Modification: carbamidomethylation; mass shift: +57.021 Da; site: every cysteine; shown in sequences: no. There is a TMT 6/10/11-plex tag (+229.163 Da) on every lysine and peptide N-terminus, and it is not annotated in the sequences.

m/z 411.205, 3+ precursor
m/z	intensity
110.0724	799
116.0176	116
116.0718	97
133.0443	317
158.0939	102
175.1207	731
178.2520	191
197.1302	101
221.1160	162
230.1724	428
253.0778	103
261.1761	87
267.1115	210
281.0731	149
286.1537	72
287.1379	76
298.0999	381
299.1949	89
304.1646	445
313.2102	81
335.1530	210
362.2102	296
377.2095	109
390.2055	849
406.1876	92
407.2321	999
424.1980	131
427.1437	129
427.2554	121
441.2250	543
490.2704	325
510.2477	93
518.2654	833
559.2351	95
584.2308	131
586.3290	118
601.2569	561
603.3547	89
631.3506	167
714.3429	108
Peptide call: CQLCHER, confident, 99%
Mods: only the fixed ones
Molecular formula: C46[13C]4H83N16[15N]O15S2
Bond coverage: 6 of 6
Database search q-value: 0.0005
Protein's organism: Desulfitobacterium hafniense
Peaks accounted for:
y1	175.1207
y2	304.1646
y3	441.2250
y3++	221.1160
y4	601.2569
y5	714.3429
b1	390.2055
b2	518.2654
b3	631.3506
y1-NH3	158.0939
y2-H2O	286.1537
y2-NH3	287.1379
y3-NH3	424.1980
y4-NH3	584.2308
a1	362.2102
a2	490.2704
a3	603.3547
internal HE	267.1115
internal CH	298.0999
internal CHE	427.1437
immonium H	110.0724
immonium C(cam)	133.0443
whole tag	230.1724

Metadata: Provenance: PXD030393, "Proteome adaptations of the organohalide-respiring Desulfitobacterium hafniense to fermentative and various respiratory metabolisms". Source species: Desulfitobacterium hafniense DCB-2. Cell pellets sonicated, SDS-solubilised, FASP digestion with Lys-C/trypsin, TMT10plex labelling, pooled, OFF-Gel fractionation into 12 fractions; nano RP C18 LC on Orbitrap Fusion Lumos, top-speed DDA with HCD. The proteins underwent trypsin digestion. The instrument was Orbitrap Fusion Lumos, and the fragmentation method was HCD.